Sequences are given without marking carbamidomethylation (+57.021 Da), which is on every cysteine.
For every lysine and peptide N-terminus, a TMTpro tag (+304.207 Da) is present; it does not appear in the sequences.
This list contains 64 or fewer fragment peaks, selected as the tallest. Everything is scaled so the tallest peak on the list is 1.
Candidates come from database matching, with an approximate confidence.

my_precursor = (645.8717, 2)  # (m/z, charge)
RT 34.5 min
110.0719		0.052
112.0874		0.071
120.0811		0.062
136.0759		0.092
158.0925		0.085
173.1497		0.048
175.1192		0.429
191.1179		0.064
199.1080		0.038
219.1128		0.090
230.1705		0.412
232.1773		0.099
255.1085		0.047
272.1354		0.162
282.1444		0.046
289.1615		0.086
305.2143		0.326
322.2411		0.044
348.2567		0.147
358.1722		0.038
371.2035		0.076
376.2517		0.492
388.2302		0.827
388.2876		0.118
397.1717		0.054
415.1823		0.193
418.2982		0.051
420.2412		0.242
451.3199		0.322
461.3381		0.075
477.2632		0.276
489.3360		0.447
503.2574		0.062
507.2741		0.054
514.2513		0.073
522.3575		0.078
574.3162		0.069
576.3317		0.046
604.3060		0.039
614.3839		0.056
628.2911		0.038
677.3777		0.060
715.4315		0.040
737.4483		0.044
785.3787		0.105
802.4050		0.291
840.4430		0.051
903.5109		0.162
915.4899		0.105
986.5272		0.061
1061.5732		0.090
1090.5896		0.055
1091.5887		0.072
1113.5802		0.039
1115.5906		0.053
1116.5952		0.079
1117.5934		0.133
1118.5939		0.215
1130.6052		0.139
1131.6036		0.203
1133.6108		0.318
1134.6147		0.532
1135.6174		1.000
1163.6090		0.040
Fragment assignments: 112.09 imm(R-NH3); 158.09 y1-NH3; 175.12 y1; 272.14 y2-NH3; 289.16 y2; 305.21 cleaved tag; 348.26 a1; 371.20 y3-NH3; 376.25 b1; 388.23 y3; 415.18 internal PTTD; 461.34 a2; 489.34 b2; 503.26 y4; 514.25 internal PTTDV; 604.31 y5; 628.29 internal PTTDVN; 785.38 y7-NH3; 802.41 y7; 903.51 b6; 915.49 y8
Top candidate: ALPTTDVNR
Assignment confidence: high, 99%
Chemical formula: C49[13C]7H96N14[15N]2O18
Precursor error: +1.9 ppm
Bond coverage: 7 of 8
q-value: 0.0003
Source protein: At5g42000 (ATORM2, Q9FHY3)
Residues the ladder does not order: P3-T4

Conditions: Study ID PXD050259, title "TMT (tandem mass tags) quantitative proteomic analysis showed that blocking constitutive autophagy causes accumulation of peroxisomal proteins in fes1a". The analysed material came from Arabidopsis thaliana. The sample: material: seedlings; medium: MS solid medium. The peptides result from digestion with trypsin. Run on Q Exactive HF, fragmented with HCD.